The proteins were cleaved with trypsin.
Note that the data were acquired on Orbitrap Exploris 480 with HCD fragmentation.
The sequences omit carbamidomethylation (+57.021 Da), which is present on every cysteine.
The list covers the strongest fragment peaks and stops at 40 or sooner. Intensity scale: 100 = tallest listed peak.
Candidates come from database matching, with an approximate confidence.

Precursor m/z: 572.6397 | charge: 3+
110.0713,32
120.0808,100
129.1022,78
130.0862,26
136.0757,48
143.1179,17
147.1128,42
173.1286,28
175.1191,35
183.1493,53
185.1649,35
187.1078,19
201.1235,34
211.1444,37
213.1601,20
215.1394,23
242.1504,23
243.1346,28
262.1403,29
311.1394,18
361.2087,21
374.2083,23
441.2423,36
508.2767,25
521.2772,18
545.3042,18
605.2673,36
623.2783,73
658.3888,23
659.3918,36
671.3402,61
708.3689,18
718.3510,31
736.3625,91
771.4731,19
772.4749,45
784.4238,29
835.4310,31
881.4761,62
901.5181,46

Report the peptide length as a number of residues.
It has 15 residues.

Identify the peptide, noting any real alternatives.
ELDHGALVPLYFVDK, probability 99%

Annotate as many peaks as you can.
110.0713 = immonium H; 120.0808 = immonium F; 129.1022 = y1-H2O; 130.0862 = y1-NH3; 136.0757 = immonium Y; 147.1128 = y1; 183.1493 = int. PL-CO; 185.1649 = int. LV-CO; 211.1444 = int. PL; 213.1601 = int. LV; 215.1394 = a2; 242.1504 = int. GAL; 243.1346 = b2; 262.1403 = y2; 311.1394 = int. YF; 361.2087 = y3; 374.2083 = int. PLY; 441.2423 = y7^2; 508.2767 = y4; 521.2772 = int. PLYF; 605.2673 = b6-H2O; 623.2783 = b6; 671.3402 = y5; 708.3689 = a7; 718.3510 = b7-H2O; 736.3625 = b7; 784.4238 = y6; 835.4310 = b8; 881.4761 = y7

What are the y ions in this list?
y1, y2, y3, y4, y5, y6 and y7.

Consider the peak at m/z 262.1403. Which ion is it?
m/z 262.1403: y2, the last 2 residues (DK), charge 1+.